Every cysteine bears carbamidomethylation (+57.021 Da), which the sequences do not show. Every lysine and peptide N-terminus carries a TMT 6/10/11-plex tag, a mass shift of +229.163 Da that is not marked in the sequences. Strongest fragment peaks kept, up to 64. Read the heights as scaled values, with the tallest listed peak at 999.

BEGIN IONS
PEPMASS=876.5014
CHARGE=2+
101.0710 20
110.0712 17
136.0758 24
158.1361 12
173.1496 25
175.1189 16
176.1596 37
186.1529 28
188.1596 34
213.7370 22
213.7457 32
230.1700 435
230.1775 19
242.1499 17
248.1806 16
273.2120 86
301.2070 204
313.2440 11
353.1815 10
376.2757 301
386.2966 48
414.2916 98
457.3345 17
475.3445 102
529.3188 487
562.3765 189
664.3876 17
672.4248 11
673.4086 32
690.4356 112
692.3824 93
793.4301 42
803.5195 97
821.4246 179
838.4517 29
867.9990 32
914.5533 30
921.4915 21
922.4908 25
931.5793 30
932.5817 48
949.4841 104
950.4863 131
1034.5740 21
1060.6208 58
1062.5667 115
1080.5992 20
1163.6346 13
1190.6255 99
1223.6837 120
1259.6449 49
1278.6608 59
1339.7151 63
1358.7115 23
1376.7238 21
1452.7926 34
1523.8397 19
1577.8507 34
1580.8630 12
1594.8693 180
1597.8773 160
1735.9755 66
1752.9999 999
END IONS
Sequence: ALDYEQLQSVK
Confidence: secure, 99%
Could also be: -
Modified residues: only the fixed ones
Elemental formula: C73[13C]8H132N16[15N]2O24
Calculated mass: 1750.9871 Da
Intensity explained: 60%
Protein match: Desmoglein-3 (DSG3, P32926)
Location: 334-344
Residues the ladder does not order: none
Fragment matches: 101.0710 is immonium Q | 136.0758 is immonium Y | 230.1700 is whole tag | 242.1499 is int(QL) | 273.2120 is a1 | 301.2070 is b1 | 376.2757 is y1 | 386.2966 is a2 | 414.2916 is b2 | 457.3345 is y2-H2O | 475.3445 is y2 | 529.3188 is b3 | 562.3765 is y3 | 664.3876 is a4 | 672.4248 is y4-H2O | 673.4086 is y4-NH3 | 690.4356 is y4 | 692.3824 is b4 | 793.4301 is a5 | 803.5195 is y5 | 821.4246 is b5 | 914.5533 is y6-NH3 | 921.4915 is a6 | 922.4908 is a6 13C | 931.5793 is y6 | 949.4841 is b6 | 1034.5740 is a7 | 1060.6208 is y7 | 1062.5667 is b7 | 1190.6255 is b8 | 1223.6837 is y8 | 1259.6449 is b9-H2O | 1358.7115 is b10-H2O | 1376.7238 is b10

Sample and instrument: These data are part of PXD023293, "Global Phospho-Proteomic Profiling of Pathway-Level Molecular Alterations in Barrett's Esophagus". In terms of species, the sample is from Homo sapiens. Conditions of this sample: material: esophageal biopsy; multiplexed: Barrett's esophagus, paired adjacent normal and non-Barrett's control biopsies. Proteins were cut into peptides with trypsin. The peptides were measured on Q Exactive HF-X. The peak lists were processed by MaxQuant, which moves fragments of known charge to their 1+ m/z.